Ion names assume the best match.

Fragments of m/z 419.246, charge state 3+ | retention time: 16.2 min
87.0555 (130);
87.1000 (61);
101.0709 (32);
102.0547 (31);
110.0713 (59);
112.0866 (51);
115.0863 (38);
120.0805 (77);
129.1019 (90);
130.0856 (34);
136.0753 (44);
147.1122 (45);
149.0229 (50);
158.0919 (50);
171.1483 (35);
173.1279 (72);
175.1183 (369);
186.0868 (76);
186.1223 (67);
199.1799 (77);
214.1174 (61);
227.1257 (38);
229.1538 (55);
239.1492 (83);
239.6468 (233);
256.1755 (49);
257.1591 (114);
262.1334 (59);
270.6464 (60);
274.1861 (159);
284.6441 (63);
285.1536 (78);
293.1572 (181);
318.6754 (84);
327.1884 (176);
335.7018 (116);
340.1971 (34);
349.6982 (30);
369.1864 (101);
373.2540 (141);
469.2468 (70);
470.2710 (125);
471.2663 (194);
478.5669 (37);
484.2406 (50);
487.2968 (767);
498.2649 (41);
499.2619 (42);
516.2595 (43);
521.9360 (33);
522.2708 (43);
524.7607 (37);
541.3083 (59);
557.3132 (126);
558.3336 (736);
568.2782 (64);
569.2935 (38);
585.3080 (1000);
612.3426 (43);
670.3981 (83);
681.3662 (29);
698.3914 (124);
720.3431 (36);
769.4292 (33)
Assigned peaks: 87.0555 [imm. N] | 112.0866 [imm. R-NH3] | 120.0805 [b2-NH3(2+)] | 158.0919 [y1-NH3] | 175.1183 [y1] | 186.0868 [internal-AN] | 186.1223 [internal-NV-CO] | 214.1174 [internal-NV] | 239.1492 [b2-NH3] | 256.1755 [b2] | 257.1591 [y2-NH3] | 274.1861 [y2] | 284.6441 [b5-NH3(2+)] | 285.1536 [internal-ANV] | 293.1572 [b5(2+)] | 340.1971 [b3-NH3] | 349.6982 [b6(2+)] | 373.2540 [y3] | 470.2710 [y4-NH3] | 471.2663 [b4] | 487.2968 [y4] | 541.3083 [b10(2+)] | 557.3132 [a5] | 558.3336 [y5] | 568.2782 [b5-NH3] | 585.3080 [b5] | 670.3981 [a6] | 681.3662 [b6-NH3] | 698.3914 [b6] | 769.4292 [b7]
Peptide call: VRTNNLANVVR [99%]
Elemental formula: C52H94N20O16
Theoretical neutral mass: 1254.7157 Da
Share of listed intensity explained: 71%
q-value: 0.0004
Stretches of unproven order: V1-R2, T3-N4

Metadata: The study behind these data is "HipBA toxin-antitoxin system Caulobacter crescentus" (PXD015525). Sample source (organism): Caulobacter vibrioides NA1000. The study examines three hipBA toxin-antitoxin modules in Caulobacter crescentus and their role in antibiotic persistence and phosphorylation of aminoacyl-tRNA synthetases. These runs are an initial phosphoproteome of unstressed wild-type NA1000 in exponential growth, analysed as strong cation exchange fractions enriched for phosphopeptides. Cleaved with trypsin. Fragmentation was carried out by HCD, with Q Exactive as the instrument.